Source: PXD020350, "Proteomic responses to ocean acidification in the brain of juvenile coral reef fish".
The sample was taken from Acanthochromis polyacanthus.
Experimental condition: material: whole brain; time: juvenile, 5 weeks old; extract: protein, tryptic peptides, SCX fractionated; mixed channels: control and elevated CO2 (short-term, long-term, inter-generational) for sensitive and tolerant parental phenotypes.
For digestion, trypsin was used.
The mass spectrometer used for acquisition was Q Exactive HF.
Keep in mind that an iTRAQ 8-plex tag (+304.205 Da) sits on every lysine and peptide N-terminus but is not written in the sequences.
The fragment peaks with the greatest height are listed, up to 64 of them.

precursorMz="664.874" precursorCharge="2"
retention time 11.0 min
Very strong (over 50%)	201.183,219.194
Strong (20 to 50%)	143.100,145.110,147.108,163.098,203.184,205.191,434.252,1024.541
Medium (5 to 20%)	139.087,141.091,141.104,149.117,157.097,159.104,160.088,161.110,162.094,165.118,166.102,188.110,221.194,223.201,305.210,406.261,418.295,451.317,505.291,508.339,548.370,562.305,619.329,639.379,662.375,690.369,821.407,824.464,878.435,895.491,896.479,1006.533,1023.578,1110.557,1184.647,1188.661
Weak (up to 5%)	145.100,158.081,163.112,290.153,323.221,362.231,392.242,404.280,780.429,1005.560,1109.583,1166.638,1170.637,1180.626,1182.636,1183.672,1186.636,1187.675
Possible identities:
#1 EAGGAMGK: confident
PTMs: only the fixed ones | Molecular formula: C42[13C]14H97N15[15N]2O17S | Calculated mass: 1327.7379 Da | Share of listed intensity explained: 23% | Backbone bonds with an ion: 7 of 7 | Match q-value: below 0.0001 | Protein match: ATPase inhibitor, mitochondrial (A0A3Q1F6F6) | Measured neutral mass: 1327.733 Da
Labelled peaks:
| m/z | ion |
|---|---|
| 434.252 | b1 |
| 305.210 | intact tag |
| 895.491 | y7 |
| 451.317 | y1 |
| 690.369 | b5 |
| 505.291 | b2 |
| 508.339 | y2 |
| 824.464 | y6 |
| 619.329 | b4 |
| 821.407 | b6 |
| 562.305 | b3 |
| 639.379 | y3 |
| 878.435 | b7 |
| 406.261 | a1 |
| 662.375 | a5 |